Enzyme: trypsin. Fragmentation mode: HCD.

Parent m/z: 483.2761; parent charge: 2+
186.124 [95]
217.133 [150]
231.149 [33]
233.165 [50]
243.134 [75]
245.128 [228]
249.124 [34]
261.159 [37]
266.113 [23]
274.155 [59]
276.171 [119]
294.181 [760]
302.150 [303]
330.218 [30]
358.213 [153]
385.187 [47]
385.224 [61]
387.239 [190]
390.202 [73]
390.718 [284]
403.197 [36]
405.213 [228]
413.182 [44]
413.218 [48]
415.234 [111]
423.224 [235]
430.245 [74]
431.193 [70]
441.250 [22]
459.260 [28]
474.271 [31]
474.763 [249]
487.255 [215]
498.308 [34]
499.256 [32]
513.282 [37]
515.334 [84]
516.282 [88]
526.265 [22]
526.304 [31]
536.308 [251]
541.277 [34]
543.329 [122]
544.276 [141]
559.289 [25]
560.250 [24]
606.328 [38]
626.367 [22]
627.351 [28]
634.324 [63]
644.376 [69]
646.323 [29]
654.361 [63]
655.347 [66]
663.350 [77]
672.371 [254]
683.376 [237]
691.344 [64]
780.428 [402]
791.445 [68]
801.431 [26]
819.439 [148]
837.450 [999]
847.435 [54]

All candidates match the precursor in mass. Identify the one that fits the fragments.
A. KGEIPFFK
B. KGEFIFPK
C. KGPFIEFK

C
Counting the matched b and y ions gives 8 for A, 5 for B and 12 for C.

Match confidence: 99%
Marked peaks: y7 837.450, y2 294.181, y6 780.428, int GPF 302.150, y6++ 390.718, b6 672.371, y4 536.308, prec-NH3++ 474.763, y5 683.376, y3 423.224, int PF 245.128, y3-H2O 405.213, int PFIE 487.255, int PFI 358.213, int PF-CO 217.133, b7 819.439, b5 543.329, y2-H2O 276.171, int GPFI 415.234, b2 186.124, a5 515.334, int IE 243.134, b4 430.245, int FIE 390.202, a6 644.376, a7 791.445, b6-NH3 655.347, b6-H2O 654.361, int PFIEF 634.324, int FI-CO 233.165, b4-NH3 413.218, int FI 261.159, prec-H2O++ 474.271, b5-NH3 526.304, b7-H2O 801.431